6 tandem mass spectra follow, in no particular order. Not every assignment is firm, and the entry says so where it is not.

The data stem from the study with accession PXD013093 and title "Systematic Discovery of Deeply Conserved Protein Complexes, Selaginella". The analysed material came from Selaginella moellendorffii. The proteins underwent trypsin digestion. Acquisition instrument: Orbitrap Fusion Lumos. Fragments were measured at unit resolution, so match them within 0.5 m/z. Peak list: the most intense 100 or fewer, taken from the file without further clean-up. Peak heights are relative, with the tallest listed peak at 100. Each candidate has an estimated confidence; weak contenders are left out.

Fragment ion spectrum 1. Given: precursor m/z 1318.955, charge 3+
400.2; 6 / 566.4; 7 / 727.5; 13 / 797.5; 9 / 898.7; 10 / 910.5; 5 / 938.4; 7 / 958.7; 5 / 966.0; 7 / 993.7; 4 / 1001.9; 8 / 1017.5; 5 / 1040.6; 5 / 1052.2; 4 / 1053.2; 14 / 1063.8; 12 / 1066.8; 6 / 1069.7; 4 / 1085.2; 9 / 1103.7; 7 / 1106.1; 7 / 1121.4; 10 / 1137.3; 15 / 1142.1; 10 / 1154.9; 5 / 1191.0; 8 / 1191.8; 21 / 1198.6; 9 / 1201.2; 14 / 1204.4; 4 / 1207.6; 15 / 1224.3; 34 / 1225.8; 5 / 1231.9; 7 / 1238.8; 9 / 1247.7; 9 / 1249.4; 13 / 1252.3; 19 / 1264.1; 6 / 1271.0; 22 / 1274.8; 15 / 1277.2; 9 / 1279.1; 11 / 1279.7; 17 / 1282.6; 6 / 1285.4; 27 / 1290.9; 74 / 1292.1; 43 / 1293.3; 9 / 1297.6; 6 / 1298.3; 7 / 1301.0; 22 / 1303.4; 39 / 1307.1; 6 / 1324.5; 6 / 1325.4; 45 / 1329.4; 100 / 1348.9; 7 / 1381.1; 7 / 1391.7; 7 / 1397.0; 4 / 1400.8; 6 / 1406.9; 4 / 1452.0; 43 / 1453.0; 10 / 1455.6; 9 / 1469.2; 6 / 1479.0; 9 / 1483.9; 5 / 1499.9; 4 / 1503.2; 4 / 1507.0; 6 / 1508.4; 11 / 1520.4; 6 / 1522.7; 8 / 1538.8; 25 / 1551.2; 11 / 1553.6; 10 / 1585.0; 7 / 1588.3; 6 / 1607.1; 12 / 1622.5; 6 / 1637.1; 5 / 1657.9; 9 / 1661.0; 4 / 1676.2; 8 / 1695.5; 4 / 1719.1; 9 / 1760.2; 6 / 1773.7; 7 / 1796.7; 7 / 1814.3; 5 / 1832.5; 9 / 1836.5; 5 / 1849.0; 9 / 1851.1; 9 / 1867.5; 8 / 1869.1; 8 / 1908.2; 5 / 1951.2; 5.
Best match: not identified

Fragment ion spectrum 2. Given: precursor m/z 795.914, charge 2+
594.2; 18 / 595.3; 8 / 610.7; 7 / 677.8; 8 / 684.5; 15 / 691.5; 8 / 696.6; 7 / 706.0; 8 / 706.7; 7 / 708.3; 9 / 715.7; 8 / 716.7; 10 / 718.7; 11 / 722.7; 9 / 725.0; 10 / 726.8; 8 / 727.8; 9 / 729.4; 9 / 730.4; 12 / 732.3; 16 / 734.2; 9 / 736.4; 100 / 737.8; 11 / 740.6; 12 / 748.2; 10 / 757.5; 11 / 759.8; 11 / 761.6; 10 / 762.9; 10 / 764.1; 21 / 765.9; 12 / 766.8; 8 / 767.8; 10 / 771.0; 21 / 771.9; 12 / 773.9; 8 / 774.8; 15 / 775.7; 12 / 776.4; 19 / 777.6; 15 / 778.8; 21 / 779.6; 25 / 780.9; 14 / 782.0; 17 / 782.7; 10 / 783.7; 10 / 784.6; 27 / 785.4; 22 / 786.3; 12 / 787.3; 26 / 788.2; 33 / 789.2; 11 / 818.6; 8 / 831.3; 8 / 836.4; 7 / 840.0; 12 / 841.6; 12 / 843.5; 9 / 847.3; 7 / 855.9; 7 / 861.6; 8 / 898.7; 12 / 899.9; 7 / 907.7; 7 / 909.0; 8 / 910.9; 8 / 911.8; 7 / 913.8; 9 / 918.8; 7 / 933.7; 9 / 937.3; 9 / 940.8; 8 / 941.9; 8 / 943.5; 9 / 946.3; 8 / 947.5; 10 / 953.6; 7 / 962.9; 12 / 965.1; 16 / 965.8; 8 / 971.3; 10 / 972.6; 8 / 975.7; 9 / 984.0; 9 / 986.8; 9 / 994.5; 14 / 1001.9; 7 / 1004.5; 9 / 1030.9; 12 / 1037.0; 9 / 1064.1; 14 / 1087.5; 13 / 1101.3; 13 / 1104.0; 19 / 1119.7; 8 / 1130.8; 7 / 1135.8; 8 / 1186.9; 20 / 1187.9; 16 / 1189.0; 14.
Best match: unknown

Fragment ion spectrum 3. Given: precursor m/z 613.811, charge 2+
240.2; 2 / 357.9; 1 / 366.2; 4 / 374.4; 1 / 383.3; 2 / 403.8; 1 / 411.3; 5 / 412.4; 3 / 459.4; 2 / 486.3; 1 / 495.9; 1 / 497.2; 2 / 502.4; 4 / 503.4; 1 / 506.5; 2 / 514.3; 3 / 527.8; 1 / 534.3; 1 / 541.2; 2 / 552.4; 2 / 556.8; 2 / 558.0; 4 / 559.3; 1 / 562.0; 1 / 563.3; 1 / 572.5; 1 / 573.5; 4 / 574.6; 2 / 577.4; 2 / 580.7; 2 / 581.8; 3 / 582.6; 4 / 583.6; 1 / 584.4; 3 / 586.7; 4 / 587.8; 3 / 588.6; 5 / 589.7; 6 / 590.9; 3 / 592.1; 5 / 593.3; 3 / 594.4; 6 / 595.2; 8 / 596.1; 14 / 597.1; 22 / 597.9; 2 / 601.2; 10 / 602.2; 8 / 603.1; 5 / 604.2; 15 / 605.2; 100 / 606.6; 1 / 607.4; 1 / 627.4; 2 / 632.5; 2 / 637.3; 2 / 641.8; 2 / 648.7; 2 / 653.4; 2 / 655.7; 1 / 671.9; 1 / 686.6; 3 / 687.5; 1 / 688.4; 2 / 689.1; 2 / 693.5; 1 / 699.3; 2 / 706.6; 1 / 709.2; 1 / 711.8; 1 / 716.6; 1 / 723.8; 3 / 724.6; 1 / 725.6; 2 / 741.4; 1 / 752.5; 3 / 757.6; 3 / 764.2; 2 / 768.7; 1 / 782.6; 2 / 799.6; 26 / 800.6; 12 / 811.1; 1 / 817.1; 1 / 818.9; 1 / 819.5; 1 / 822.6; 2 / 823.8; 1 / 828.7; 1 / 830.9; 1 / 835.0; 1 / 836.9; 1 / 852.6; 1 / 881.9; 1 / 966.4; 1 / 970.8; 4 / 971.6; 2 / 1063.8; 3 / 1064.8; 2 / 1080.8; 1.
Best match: unknown

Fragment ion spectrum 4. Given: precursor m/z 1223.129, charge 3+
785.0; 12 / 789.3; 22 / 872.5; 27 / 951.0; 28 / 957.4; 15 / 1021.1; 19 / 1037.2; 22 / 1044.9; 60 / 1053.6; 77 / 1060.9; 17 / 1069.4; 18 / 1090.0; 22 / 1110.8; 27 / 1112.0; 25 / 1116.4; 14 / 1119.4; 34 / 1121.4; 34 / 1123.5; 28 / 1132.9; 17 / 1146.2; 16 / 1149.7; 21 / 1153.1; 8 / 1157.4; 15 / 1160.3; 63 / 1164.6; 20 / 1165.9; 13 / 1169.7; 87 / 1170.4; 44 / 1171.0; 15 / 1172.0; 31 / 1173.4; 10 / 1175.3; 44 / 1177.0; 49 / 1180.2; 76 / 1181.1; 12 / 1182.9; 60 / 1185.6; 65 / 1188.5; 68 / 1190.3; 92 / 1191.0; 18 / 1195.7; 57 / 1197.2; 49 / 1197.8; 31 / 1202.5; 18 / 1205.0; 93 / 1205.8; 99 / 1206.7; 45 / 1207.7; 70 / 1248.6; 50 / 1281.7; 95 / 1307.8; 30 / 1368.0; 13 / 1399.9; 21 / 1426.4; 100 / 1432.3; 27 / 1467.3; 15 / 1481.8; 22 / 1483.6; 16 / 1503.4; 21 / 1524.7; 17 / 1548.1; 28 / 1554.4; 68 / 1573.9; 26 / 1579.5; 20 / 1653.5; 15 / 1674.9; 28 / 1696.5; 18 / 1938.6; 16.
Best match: unknown

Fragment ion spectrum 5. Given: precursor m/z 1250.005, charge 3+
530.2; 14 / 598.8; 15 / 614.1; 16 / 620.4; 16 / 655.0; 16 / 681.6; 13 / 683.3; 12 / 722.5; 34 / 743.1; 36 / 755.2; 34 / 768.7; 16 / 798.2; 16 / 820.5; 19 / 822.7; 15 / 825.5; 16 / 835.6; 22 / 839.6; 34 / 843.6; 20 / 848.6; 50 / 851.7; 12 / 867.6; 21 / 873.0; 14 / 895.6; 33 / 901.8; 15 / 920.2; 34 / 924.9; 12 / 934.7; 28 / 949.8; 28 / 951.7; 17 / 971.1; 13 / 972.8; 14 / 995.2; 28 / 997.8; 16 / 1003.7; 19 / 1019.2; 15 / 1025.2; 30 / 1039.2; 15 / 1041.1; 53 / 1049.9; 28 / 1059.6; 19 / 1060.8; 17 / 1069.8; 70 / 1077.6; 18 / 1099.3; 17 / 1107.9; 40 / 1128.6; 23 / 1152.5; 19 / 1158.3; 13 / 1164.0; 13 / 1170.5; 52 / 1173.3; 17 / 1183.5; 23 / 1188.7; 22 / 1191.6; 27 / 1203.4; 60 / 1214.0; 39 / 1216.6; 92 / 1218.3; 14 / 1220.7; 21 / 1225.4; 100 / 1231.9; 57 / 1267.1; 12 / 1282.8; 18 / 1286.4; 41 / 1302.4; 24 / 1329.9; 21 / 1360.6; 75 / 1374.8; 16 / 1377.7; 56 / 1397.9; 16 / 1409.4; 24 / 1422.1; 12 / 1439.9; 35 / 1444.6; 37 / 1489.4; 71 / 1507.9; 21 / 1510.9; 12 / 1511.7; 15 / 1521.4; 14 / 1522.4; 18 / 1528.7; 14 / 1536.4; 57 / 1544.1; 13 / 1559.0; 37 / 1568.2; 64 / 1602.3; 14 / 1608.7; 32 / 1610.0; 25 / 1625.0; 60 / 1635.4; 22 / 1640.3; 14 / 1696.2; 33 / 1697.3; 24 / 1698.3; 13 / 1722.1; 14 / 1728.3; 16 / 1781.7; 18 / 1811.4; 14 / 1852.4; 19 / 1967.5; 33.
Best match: none found

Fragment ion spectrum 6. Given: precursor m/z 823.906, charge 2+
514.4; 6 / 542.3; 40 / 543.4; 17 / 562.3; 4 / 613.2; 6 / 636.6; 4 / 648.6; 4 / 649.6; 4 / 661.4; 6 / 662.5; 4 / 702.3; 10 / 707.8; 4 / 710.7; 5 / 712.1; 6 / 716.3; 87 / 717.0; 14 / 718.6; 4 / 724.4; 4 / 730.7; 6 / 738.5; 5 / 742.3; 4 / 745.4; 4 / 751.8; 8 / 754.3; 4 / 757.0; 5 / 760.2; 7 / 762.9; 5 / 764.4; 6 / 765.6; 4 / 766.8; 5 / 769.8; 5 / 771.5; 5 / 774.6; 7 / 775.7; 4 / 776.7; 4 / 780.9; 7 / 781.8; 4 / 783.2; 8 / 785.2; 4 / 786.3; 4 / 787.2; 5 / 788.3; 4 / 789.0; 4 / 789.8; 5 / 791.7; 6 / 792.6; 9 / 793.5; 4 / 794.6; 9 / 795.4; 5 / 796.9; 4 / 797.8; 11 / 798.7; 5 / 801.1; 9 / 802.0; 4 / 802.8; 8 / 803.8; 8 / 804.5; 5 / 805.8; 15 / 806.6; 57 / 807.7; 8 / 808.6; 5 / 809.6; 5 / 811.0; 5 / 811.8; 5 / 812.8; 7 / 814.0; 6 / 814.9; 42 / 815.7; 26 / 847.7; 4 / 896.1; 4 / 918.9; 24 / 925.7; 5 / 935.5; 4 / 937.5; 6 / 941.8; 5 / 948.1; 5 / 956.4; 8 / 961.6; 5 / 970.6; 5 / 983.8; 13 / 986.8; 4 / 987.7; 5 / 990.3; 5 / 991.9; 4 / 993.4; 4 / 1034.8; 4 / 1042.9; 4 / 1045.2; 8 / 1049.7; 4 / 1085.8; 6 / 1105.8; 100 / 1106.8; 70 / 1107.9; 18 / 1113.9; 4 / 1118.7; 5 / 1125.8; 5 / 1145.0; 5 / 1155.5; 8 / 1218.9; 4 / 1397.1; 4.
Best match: unknown